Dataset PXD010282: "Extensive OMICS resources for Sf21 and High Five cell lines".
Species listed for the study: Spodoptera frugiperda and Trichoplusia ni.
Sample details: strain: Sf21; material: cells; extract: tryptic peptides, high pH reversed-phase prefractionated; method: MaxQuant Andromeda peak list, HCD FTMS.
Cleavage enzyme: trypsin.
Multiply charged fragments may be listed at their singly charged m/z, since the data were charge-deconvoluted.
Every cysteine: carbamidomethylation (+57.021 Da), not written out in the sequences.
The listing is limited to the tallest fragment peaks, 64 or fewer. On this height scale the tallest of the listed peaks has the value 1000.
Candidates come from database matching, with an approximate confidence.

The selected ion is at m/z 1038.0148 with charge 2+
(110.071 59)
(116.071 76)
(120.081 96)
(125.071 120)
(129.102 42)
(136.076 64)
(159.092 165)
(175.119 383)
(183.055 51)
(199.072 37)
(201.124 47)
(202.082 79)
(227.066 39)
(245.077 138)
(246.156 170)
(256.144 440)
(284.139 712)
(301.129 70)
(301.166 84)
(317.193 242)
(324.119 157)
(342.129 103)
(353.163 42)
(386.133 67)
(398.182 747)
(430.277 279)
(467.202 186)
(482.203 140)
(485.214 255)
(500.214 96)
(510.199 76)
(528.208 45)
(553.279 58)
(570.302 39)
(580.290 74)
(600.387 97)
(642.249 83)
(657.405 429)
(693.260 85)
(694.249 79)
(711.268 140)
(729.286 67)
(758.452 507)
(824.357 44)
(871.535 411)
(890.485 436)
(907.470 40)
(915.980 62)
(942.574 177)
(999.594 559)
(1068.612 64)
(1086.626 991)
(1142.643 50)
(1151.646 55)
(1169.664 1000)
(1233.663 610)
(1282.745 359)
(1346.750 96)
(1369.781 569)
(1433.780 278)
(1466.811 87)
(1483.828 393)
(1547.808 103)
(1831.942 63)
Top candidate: EDPWNSIM(ox)SGALTGGILAAR (very high, 99%)
PTMs: oxidation on M8 | Formula: C89H143N25O30S | Explained intensity: 84% | Backbone bonds with an ion: 17 of 19 | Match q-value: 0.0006
Labelled peaks: imm(W) (159.09); y1 (175.12); int SI (201.12); int NS (202.08); b2-H2O (227.07); b2 (245.08); y2 (246.16); int PW-CO (256.14); int PW (284.14); int WN (301.13); y3 (317.19); b3-H2O (324.12); b3 (342.13); int PWN (398.18); y4 (430.28); int PWNS (485.21); a4 (500.21); b4-H2O (510.20); b4 (528.21); y6 (600.39); b5 (642.25); y7 (657.41); b6-H2O (711.27); b6 (729.29); y8 (758.45); b7-H2O (824.36); y9 (871.54); y18-NH3^2 (907.47); y18^2 (915.98); y10 (942.57); y11 (999.59); y12-H2O (1068.61); y12 (1086.63); y13-CH4SO (1169.66); y13 (1233.66); y14-CH4SO (1282.75); y14 (1346.75); y15-CH4SO (1369.78); y15 (1433.78); y16-CH4SO (1483.83); y16 (1547.81)